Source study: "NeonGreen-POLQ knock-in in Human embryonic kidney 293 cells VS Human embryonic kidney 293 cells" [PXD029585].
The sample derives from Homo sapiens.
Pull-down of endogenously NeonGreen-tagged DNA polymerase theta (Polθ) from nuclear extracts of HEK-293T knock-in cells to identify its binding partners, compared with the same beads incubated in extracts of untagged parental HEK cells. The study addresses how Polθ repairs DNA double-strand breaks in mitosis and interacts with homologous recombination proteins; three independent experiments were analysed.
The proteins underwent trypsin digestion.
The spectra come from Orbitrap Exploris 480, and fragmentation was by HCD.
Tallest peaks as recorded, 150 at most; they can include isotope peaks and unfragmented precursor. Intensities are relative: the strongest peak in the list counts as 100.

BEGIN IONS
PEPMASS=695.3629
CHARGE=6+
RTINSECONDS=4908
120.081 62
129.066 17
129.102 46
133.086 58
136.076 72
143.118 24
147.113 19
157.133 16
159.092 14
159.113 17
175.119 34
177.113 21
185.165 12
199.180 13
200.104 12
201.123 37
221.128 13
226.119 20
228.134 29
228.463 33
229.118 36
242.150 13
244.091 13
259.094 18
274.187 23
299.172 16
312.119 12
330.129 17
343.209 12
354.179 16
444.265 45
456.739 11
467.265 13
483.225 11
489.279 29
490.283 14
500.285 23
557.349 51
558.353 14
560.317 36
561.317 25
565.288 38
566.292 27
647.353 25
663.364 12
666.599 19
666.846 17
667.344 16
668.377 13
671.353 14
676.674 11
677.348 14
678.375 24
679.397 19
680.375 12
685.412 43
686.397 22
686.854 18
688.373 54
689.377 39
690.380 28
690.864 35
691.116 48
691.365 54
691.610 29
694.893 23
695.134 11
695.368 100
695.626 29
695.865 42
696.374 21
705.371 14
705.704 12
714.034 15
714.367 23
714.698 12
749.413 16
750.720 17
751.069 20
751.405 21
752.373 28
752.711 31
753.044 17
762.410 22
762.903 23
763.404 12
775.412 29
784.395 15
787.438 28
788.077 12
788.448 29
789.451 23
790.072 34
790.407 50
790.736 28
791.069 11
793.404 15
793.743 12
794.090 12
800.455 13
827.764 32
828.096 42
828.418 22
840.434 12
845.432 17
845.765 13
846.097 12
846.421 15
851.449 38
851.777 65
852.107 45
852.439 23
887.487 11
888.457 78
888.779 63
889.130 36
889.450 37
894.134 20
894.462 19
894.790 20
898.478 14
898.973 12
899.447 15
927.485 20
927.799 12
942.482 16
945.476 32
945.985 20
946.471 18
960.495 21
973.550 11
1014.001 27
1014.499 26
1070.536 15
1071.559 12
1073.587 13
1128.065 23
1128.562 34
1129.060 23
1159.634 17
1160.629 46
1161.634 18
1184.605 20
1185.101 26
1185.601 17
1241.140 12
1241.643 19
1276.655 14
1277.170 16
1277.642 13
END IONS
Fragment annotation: y1 +K at 147.113; y8 at 973.550; y11++ +ENH at 677.348; y13++ +LG at 762.410; y15++ +HD at 888.457; y16++ +N at 945.476; y17++ +H at 1014.001; y18++ +L at 1070.536; y18+++ at 714.034; y19++ +D at 1128.065; y19+++ at 752.373; y20++ +I at 1184.605; y20+++ at 790.072; y21++ +L at 1241.140; y21+++ at 827.764; y22++ +A at 1276.655; y22+++ at 851.449; y23+++ +Q at 894.134; b4 at 444.265; b5 +I at 557.349; b6 +Q at 685.412; b6++ at 343.209; b9 +MGS at 960.495; y1-H2O at 129.102; b6-NH3 at 668.377; b9-H2O at 942.482; int(AVQ) at 299.172; int(EEA-H2O) at 312.119; int(EEA) at 330.129; immonium F at 120.081; b5 isotope at 558.353; y18+++ isotope at 714.367; y18+++ 2nd isotope at 714.698; y19+++ isotope at 752.711; y19+++ 2nd isotope at 753.044; y20+++ isotope at 790.407; y20+++ 2nd isotope at 790.736; y20+++ 3rd isotope at 791.069; y21+++ isotope at 828.096; y22+++ isotope at 851.777; y22+++ 2nd isotope at 852.107; y22+++ 3rd isotope at 852.439; y23+++ isotope at 894.462; y23+++ 2nd isotope at 894.790; y16++ isotope at 945.985; y17++ isotope at 1014.499; y19++ isotope at 1128.562; y19++ 2nd isotope at 1129.060; y20++ isotope at 1185.101; y20++ 2nd isotope at 1185.601; y21++ isotope at 1241.643
Sequence: KMALIQMGSVEEAVQALIDLHNHDLGENHHLRVSFSK, 0.90
Mods: none; Backbone bonds with an ion: 17 of 36; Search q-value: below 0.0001; Source protein: Polypyrimidine tract-binding protein 1 (PTBP1, P26599); Location: 518-554; Protein's organism: Homo sapiens; Observed mass: 4166.134 Da; Order taken from the database: K1-L4, M7-S9, V10-V14, H23-D24, L25-G26, E27-H29, H30-S36